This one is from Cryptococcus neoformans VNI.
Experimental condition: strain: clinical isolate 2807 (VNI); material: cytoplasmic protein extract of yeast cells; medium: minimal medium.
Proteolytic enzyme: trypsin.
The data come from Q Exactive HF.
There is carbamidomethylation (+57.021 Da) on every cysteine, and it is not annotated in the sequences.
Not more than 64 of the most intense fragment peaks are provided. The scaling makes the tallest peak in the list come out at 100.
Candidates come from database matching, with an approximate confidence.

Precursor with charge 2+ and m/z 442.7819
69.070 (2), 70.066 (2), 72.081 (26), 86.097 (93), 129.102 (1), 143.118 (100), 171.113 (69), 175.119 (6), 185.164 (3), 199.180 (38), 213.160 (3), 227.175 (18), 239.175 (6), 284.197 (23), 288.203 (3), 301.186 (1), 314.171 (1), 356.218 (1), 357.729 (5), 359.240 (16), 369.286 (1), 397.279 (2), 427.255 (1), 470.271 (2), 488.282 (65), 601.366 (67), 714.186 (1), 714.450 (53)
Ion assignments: 72.081: imm V, 86.097: imm L/I, 143.118: a2, 171.113: b2, 175.119: y1, 185.164: int VI-CO, 199.180: int II-CO, 213.160: int VI, 227.175: int II, 284.197: b3, 288.203: y2, 301.186: y5 2+, 314.171: int IEA, 356.218: int IIE, 357.729: y6 2+, 359.240: y3, 369.286: a4, 397.279: b4, 427.255: int IIEA, 470.271: y4-H2O, 488.282: y4, 601.366: y5, 714.450: y6
Peptide: AVIIEALR
Confidence in the match: firm
Not ruled out: nothing close
Explained intensity: 98%; Cleavages seen: 6 of 7; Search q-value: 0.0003; Measured neutral mass: 883.549 Da; Order not fixed by the main ion series: A1-V2